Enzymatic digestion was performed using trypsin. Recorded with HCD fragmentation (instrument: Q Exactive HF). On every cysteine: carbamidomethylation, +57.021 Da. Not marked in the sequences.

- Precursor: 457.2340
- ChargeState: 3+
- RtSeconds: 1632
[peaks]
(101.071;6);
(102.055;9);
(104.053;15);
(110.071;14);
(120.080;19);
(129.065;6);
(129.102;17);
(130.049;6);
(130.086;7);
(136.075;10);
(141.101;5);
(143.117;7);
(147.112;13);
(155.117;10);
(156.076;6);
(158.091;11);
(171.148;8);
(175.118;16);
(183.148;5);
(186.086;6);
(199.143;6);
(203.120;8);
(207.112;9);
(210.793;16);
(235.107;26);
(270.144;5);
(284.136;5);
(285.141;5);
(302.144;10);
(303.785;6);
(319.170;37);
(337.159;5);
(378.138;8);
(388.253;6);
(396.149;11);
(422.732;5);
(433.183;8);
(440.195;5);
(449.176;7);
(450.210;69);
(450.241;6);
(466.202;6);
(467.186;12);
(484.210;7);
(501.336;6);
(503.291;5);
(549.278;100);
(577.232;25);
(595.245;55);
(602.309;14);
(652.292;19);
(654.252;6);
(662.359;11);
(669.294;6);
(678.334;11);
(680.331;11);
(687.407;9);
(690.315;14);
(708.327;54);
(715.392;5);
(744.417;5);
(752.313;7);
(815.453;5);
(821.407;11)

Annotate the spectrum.
175.118,y1 +R
319.170,y3 +GS
450.210,y4 +M
549.278,y5 +V
662.359,y6 +I
396.149,b3 +EEH
467.186,b4 +A
595.245,b5 +Q
708.327,b6 +I
821.407,b7 +I
158.091,y1-NH3
302.144,y3-NH3
433.183,y4-NH3
378.138,b3-H2O
449.176,b4-H2O
577.232,b5-H2O
690.315,b6-H2O
102.055,a1
680.331,a6
337.159,internal-HAQ
450.241,internal-HAQI
466.202,internal-EHAQ
101.071,Imm-Q
104.053,Imm-M
110.071,Imm-H

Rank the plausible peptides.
{"EEHAQIIVMGSR": "99%"}

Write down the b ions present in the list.
b3, b4, b5, b6 and b7.

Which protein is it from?
Uncharacterized protein LOC116306811 (LOC116306811, A0A6P8J433, Actinia tenebrosa), residues 112 to 123.

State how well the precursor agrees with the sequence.
Calculated m/z: 457.2346; error: -1.3 ppm.